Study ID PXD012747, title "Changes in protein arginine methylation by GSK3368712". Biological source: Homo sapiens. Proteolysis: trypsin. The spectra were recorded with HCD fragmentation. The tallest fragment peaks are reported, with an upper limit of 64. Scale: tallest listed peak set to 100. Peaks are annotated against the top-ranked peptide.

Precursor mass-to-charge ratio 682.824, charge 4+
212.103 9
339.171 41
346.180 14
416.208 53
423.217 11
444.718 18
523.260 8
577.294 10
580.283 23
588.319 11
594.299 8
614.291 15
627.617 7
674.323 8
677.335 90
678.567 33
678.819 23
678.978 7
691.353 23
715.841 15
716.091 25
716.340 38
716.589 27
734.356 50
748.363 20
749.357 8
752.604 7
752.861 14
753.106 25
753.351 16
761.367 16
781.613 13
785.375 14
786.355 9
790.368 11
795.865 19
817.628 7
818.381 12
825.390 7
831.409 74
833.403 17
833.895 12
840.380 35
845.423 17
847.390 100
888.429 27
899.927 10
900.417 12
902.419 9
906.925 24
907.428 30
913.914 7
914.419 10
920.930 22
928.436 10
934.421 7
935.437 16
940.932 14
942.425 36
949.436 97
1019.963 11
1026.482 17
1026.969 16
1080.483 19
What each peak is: y4 523.260; y5 +G 580.283; y6 +P 677.335; y6++ 339.171; y7 +G 734.356; y8 +P 831.409; y8++ 416.208; y9 +G 888.429; y9++ 444.718; b8 761.367; b11 +FGD 1080.483; b17++ 790.368; b18++ +N 847.390; b19++ +F 920.930; b19+++ 614.291; b20++ +G 949.436; b22++ +PG 1026.482; y7-H2O 716.340; b16-H2O++ 752.861; b16-NH3++ 753.351; b20-NH3++ 940.932; prec-NH3++++ 678.567; internal-GPG 212.103; prec-NH3++++ 13C 678.819
Possible peptides:
* SGR(me2)GGNFGFGDSR(me2)GGGGNFGPGPGSNFR [35%]
Measured neutral mass: 2727.267 Da